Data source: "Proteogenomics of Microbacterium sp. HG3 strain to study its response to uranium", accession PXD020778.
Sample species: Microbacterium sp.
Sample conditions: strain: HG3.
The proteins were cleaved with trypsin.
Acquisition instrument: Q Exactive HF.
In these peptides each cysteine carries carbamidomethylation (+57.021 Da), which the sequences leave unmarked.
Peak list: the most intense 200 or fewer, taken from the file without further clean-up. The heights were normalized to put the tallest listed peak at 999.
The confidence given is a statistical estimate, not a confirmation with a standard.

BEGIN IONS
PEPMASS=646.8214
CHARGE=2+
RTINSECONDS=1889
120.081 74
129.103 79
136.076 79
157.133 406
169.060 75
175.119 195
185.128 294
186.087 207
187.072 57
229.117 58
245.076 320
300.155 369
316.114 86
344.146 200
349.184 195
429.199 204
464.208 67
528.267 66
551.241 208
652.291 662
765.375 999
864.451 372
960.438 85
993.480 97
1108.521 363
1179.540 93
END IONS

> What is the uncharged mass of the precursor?
Take the m/z, subtract 1.00728, multiply what remains by 2, and you get 1291.628 Da.

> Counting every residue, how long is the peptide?
12 residues long.

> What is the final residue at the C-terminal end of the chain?
The residue is arginine (R).

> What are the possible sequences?
LADEVLTSDSSR
P(correct): 99%
Not ruled out: -

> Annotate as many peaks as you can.
157.133 (a2); 175.119 (y1); 185.128 (b2); 187.072 (internal-AD); 229.117 (internal-EV); 245.076 (internal-DE); 300.155 (b3); 316.114 (internal-ADE); 344.146 (internal-DEV); 349.184 (y3); 429.199 (b4); 464.208 (y4); 528.267 (b5); 551.241 (y5); 652.291 (y6); 765.375 (y7); 864.451 (y8); 993.480 (y9); 1108.521 (y10); 1179.540 (y11)

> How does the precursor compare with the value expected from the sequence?
Referenced to the computed m/z of 646.8201, the error is +2.1 ppm.